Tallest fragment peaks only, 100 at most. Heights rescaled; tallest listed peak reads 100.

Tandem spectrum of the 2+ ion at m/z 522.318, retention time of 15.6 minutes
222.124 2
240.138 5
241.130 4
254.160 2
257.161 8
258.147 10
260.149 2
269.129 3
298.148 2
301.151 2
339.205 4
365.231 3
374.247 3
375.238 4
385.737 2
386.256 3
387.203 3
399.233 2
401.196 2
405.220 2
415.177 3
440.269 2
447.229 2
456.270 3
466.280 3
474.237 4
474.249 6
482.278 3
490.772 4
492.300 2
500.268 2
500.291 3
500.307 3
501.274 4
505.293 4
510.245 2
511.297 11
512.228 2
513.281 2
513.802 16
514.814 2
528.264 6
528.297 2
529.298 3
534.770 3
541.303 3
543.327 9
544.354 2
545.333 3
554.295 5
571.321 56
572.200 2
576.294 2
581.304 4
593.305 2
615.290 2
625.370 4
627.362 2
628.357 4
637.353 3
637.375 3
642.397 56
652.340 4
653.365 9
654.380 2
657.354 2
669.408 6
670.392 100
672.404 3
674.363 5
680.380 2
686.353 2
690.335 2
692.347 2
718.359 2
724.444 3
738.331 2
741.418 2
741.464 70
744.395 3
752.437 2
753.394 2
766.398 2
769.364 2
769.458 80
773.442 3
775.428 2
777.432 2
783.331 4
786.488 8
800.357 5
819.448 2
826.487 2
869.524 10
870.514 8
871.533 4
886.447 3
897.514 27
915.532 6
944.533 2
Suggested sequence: RELTAVVQK (confidence 0.98)
Modifications: none
Formula: C45H82N14O14
Calculated monoisotopic mass: 1042.6135 Da
Intensity explained: 66%
Bonds covered: 6 of 8
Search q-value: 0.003
Protein's organism: Homo sapiens
Precursor neutral mass: 1042.621 Da
Termini: one end was not made by the enzyme
Order taken from the database: R1-L3
Explained peaks: 670.392 b6; 769.458 b7; 741.464 y7-NH3; 642.397 a6; 571.321 b5; 897.514 b8; 513.802 prec-NH3^2; 869.524 y8-H2O; 258.147 y2-NH3; 543.327 a5; 653.365 b6-NH3; 257.161 y2-H2O; 554.295 b5-NH3; 628.357 y6-NH3; 500.291 b4; 374.247 y3; 482.278 b4-H2O; 269.129 b2-NH3; 752.437 b7-NH3; 544.354 y5; 399.233 b3

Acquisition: The specimen is from Homo sapiens. Recorded for this sample: material: cerebral cortex; clinical group: Alzheimer disease; extract: sarkosyl-insoluble fraction. The sample was digested using trypsin. MS/MS acquired on timsTOF Pro.